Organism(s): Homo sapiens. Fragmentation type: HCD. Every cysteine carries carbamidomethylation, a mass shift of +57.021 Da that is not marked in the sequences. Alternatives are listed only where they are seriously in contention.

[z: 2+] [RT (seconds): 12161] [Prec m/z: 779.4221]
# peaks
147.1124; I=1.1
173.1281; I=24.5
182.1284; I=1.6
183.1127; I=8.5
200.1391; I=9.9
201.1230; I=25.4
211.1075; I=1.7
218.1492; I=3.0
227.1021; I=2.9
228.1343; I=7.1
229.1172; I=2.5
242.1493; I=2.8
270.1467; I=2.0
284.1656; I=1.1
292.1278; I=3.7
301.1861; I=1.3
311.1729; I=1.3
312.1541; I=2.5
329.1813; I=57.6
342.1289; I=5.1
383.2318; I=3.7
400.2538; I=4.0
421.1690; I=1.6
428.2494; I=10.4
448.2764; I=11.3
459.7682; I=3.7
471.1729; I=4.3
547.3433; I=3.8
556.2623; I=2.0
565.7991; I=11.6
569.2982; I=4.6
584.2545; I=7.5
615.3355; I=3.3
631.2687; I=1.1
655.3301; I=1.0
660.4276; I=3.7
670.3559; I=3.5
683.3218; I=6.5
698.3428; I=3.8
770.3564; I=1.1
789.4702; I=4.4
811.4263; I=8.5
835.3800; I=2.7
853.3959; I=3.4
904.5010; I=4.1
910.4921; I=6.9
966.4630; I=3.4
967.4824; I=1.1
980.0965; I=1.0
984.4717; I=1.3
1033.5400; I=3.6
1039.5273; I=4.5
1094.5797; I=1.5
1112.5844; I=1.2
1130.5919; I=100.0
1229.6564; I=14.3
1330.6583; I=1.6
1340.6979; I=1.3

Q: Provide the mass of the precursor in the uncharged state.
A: By the relation M = (m/z − 1.00728) × 2, M is 1556.830 Da.

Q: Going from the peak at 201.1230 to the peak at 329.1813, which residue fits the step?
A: They sit 128.0583 apart, and that matches glutamine (Q) (residue mass 128.0586).

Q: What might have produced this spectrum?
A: SLQVPEDELVSTLK, 0.99

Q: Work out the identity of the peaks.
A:
y1: 147.1124
y4: 448.2764
y5: 547.3433
y6: 660.4276
y7: 789.4702
y8: 904.5010
y9: 1033.5400
y10: 1130.5919
y10²⁺: 565.7991
y11: 1229.6564
y11²⁺: 615.3355
b2: 201.1230
b3: 329.1813
b4: 428.2494
y10-H2O: 1112.5844
y12-NH3: 1340.6979
y12-H2O²⁺: 670.3559
b2-H2O: 183.1127
b3-H2O: 311.1729
b3-NH3: 312.1541
a2: 173.1281
a3: 301.1861
a4: 400.2538
internal QV-CO: 200.1391
internal PE: 227.1021
internal QV: 228.1343
internal LQ: 242.1493
internal PED: 342.1289
internal PEDE: 471.1729
internal PEDEL: 584.2545
internal PEDELV: 683.3218

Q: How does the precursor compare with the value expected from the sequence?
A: m/z calculated: 779.4222. Resulting error: -0.1 ppm.

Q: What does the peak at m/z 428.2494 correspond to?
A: The peak at m/z 428.2494 comes from b4, that is, the first 4 residues (SLQV), charge 1+.

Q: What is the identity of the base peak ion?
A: m/z 1130.5919 corresponds to y10, i.e. the last 10 residues (PEDELVSTLK), charge 1+.